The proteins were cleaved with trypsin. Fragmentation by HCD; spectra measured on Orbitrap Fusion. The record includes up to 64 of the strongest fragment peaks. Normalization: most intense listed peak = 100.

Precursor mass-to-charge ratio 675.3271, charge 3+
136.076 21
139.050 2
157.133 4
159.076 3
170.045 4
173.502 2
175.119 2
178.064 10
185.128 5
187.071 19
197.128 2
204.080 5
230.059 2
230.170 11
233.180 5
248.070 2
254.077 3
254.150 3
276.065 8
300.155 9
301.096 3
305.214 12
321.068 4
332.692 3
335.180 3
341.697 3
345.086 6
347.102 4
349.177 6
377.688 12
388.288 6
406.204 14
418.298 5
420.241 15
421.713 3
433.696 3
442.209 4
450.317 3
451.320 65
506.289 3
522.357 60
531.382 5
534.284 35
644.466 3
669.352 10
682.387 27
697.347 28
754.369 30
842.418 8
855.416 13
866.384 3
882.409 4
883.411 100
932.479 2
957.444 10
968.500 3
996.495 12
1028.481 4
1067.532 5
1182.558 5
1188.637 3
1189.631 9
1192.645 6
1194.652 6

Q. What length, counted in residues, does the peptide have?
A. The peptide is 12 residues long.

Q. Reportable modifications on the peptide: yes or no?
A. Yes. To be listed: a TMTpro tag on the N-terminus, carbamidomethylation on C9, carbamidomethylation on C10 and a TMTpro tag on K12.

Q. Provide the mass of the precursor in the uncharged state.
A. Evaluating 3 × (m/z − 1.00728) gives 2022.959 Da.

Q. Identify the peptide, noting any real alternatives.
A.
#1 (tmtpro)-DNYGELADC(cam)C(cam)AK(tmtpro): 0.99

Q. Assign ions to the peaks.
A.
136.076 immonium Y
157.133 LA-CO internal
159.076 GE-CO internal
185.128 LA internal
187.071 GE internal
248.070 DC(cam)-CO internal
276.065 DC(cam) internal
300.155 GEL internal
305.214 tag ion
321.068 C(cam)C(cam) internal
341.697 y3 2+
347.102 ADC(cam) internal
420.241 b1
421.713 y4 2+
451.320 y1
506.289 a2
522.357 y2
534.284 b2
669.352 a3
682.387 y3
697.347 b3
754.369 b4
842.418 y4
855.416 a5
866.384 b5-NH3
883.411 b5
957.444 y5
968.500 a6
996.495 b6
1028.481 y6
1067.532 b7
1182.558 b8